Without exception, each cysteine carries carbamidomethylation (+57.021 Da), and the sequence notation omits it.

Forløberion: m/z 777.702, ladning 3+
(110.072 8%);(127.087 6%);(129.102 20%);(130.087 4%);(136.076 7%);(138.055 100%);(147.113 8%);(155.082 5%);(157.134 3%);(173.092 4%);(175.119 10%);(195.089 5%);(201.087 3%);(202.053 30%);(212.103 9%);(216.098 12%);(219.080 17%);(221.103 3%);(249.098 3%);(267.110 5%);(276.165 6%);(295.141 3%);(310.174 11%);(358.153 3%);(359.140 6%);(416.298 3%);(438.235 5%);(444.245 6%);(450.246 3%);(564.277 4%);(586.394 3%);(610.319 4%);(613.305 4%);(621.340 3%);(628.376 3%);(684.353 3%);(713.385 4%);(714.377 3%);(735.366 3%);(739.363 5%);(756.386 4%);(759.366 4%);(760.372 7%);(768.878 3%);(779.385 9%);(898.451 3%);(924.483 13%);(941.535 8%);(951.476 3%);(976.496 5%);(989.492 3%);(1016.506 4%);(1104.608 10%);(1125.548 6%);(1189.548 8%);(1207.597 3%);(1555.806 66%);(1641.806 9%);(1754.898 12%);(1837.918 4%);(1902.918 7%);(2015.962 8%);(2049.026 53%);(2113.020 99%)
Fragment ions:
  147.113 y1
  310.174 y2
  438.235 y4
  610.319 y6
  739.363 y7
  924.483 y9
  1207.597 y12
  1641.806 y15
  1754.898 y16
  951.476 y17(2+)
  2015.962 y18
  2113.020 y19
  219.080 b2
  129.102 y1-H2O
  130.087 y1-NH3
  1837.918 y17-CH4SO
  2049.026 y19-CH4SO
  155.082 b2-CH4SO
  359.140 int(M[Oxidation]PN)
  136.076 imm(Y)
What it could be:
* AM[Oxidation]PNM[Oxidation]LMFRPADGKETAGAYK, 95%
Mods: oxidation on M2 and oxidation on M5; Theoretical neutral mass: 2330.0857 Da; Share of listed intensity explained: 42%; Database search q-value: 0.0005; Source protein: transketolase (LOC100837200, I1H1V5); Protein positions: 563-583; Species: Brachypodium distachyon; Observed mass: 2330.084 Da

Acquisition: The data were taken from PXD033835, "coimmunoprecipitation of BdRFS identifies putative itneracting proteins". Sample: Brachypodium distachyon. Conditions of this sample: material: leaf; health: healthy; extract: co-immunoprecipitation eluate, in-gel trypsin digest. The enzyme used for digestion was trypsin. For these measurements the instrument was Q Exactive HF. These are deconvoluted peaks, so an ion of higher charge, the precursor included, can appear at its 1+ m/z.